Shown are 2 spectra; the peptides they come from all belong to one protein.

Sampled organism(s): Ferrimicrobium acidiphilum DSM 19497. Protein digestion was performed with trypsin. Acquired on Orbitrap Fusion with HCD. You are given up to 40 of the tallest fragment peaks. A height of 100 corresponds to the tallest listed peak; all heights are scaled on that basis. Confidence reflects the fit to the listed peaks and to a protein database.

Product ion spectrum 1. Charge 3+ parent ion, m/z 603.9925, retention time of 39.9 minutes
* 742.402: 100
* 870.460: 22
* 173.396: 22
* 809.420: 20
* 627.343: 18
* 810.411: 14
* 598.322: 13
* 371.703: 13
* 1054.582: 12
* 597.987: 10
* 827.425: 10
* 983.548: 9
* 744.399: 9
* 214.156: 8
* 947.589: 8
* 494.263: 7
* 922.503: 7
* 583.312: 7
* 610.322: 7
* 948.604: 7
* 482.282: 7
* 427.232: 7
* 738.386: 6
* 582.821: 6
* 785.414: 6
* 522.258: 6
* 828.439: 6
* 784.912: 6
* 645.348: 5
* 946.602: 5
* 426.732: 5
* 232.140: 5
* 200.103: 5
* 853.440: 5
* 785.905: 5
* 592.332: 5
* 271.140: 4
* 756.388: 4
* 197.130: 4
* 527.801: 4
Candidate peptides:
1) QLDSIAQALQPYLHGR - 99%
Marked peaks:
742.402: y6
870.460: y7
809.420: b8-H2O
627.343: y11 2+
810.411: b8-NH3
598.322: prec-NH3 3+
371.703: y6 2+
1054.582: y9
597.987: prec-H2O 3+
827.425: b8
983.548: y8
214.156: a2
922.503: b9-H2O
583.312: y10-NH3 2+
610.322: b6-H2O
482.282: y4
738.386: b7-H2O
785.414: y14 2+ 13C
784.912: y14 2+
645.348: y5
232.140: y2
200.103: internal AQ
853.440: y7-NH3
271.140: internal AQA
756.388: b7
527.801: y9 2+

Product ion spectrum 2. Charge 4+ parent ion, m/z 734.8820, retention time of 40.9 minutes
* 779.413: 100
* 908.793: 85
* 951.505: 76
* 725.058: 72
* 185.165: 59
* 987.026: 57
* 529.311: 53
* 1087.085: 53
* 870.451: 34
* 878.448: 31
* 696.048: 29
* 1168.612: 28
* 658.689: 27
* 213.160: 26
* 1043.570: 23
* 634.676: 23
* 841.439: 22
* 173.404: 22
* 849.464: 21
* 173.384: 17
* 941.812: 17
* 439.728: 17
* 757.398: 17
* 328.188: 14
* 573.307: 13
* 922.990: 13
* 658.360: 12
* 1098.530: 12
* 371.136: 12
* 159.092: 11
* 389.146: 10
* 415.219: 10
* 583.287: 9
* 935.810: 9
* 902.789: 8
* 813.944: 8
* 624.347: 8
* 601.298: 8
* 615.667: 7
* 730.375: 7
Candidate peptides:
1) LVDSWYSLAGFALHEAGLKPHDPSVAR - 99%
Marked peaks:
779.413: y22 3+
908.793: y25 3+
951.505: y18 2+
725.058: y21 3+
185.165: a2
987.026: y19 2+
529.311: y5
1087.085: y21 2+
870.451: y24 3+
878.448: y8
696.048: y20 3+
1168.612: y22 2+
658.689: y19 3+ 13C
213.160: b2
1043.570: y20 2+
634.676: y18 3+
841.439: y23 3+
849.464: y16 2+
941.812: y26 3+
439.728: y8 2+
757.398: y14 2+
328.188: b3
573.307: a5
922.990: y17 2+
658.360: y19 3+
371.136: internal DSW-H2O
159.092: imm(W)
389.146: internal DSW
415.219: b4
583.287: b5-H2O
813.944: y15 2+
624.347: y12 2+
601.298: b5
615.667: y17 3+
730.375: prec-H2O 4+

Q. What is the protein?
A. DSBA-like thioredoxin domain protein (FEAC_13840, A0A0D8FX86).

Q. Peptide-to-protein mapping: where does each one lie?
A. LVDSWYSLAGFALHEAGLKPHDPSVAR (103-129), QLDSIAQALQPYLHGR (222-237).

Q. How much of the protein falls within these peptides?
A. 16% coverage, from 43 of 268 residues.